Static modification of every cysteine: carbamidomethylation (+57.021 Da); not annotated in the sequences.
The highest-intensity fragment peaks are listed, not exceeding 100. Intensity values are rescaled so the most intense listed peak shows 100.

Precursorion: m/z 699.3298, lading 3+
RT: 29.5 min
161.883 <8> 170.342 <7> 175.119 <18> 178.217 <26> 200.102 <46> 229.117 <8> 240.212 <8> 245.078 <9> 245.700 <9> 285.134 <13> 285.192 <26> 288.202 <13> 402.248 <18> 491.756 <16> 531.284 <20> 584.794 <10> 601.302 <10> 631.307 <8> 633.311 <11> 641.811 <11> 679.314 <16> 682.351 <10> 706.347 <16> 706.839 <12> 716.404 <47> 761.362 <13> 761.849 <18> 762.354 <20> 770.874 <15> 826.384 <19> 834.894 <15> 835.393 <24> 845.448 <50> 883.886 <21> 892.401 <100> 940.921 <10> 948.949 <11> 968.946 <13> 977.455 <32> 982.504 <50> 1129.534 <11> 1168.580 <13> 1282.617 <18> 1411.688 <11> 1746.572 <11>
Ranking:
1. AAGIDEQENWHEGKENIR (0.99)
Modified residues: none
Monoisotopic mass: 2094.9719 Da
Matched intensity: 77%
Source protein: Cytosol aminopeptidase (LAP3, P28838)
Position in protein: 105-122
Protein's organism: Homo sapiens
Interpreted peaks:
- 175.12: y1
- 200.10: b3
- 229.12: int ID
- 245.08: int DE
- 288.20: y2
- 402.25: y3
- 491.76: y8^2
- 531.28: y4
- 584.79: y9^2
- 633.31: y10-NH3^2
- 641.81: y10^2
- 706.35: y11^2
- 716.40: y6
- 761.36: y12-H2O^2
- 761.85: y12-NH3^2
- 762.35: y12-NH3^2 isotope
- 826.38: y13-NH3^2
- 834.89: y13^2
- 835.39: y13^2 isotope
- 845.45: y7
- 883.89: y14-NH3^2
- 892.40: y14^2
- 948.95: y15^2
- 968.95: y16-NH3^2
- 977.46: y16^2
- 982.50: y8
- 1168.58: y9
- 1282.62: y10
- 1411.69: y11

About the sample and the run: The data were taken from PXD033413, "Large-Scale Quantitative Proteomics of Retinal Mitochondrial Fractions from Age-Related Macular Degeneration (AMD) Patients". The sample derives from Homo sapiens. The peptides result from digestion with trypsin. Analysis was carried out on Orbitrap Fusion Lumos.